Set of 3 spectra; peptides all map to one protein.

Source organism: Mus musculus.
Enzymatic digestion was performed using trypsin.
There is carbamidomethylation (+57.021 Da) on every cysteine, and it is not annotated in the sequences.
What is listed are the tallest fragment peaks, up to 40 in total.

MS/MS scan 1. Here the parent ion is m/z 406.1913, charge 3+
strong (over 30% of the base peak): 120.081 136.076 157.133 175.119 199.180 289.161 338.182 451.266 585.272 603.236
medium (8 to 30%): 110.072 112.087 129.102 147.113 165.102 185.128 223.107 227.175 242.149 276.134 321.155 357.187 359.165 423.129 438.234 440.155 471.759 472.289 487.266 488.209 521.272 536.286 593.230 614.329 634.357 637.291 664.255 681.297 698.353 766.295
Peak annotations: y_1 +R = 175.119, y_2 +Y = 338.182, y_3 +L = 451.266, y_4 +Y = 614.329, b_3 +RSD = 359.165, b_4 +E = 488.209, b_5 +D = 603.236, b_6 +Y = 766.295, y_2-NH3 = 321.155, Imm-R-NH3 = 112.087, Imm-Y = 136.076
Rank 1: RSDEDYLYR
Conf.: firm, 99%

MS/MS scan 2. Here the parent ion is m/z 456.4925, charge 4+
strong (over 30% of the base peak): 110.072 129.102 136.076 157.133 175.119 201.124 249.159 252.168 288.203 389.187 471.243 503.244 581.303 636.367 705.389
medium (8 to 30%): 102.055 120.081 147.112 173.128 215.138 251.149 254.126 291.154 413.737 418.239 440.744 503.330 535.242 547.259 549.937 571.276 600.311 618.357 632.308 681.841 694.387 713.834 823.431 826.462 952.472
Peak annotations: y_1 +R = 175.119, y_2 +I = 288.203, y_4 +SK = 503.330, y_4^2 = 252.168, y_5 +D = 618.357, y_6 +S = 705.389, b_2 +HL = 251.149, b_4 +M(ox)H = 535.242, b_6^2 +LE = 389.187, b_8^2 +LD = 503.244, b_4-CH4SO = 471.243, b_7-CH4SO = 826.462, Imm-E = 102.055, Imm-H = 110.072
Rank 1: HLM(ox)HLELDISDSKIR
Conf.: firm, 99%

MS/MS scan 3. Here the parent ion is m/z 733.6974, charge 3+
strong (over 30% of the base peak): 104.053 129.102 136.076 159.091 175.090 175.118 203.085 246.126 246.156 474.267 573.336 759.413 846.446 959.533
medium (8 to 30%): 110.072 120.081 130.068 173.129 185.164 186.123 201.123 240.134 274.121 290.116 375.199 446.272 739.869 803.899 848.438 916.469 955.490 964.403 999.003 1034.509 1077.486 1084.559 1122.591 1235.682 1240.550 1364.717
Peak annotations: y_1 +R = 175.118, y_2 +A = 246.156, y_3 +E = 375.199, y_4 +V = 474.267, y_5 +V = 573.336, y_6 +W = 759.413, y_7 +S = 846.446, y_8 +L = 959.533, y_9 +Y = 1122.591, y_10 +L = 1235.682, y_11 +E = 1364.717, y_17^2 = 955.490, y_18^2 +S = 999.003, b_2 +MA = 203.085, b_3 +S = 290.116, b_10 = 964.403, b_11 +L = 1077.486, b_12 +Y = 1240.550, a_2 = 175.090, internal LS-CO = 173.129, internal GK = 186.123, internal LS = 201.123, internal SW = 274.121, Imm-M = 104.053, Imm-Y = 136.076, Imm-W = 159.091
Rank 1: MASSSGEGKELYLSWVVEAR
Conf.: firm, 99%

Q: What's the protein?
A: NADPH--cytochrome P450 reductase (Por, P37040).

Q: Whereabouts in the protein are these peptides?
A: HLMHLELDISDSKIR (299-313), MASSSGEGKELYLSWVVEAR (405-424), RSDEDYLYR (568-576).

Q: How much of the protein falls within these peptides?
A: 44 out of 678 residues (6%).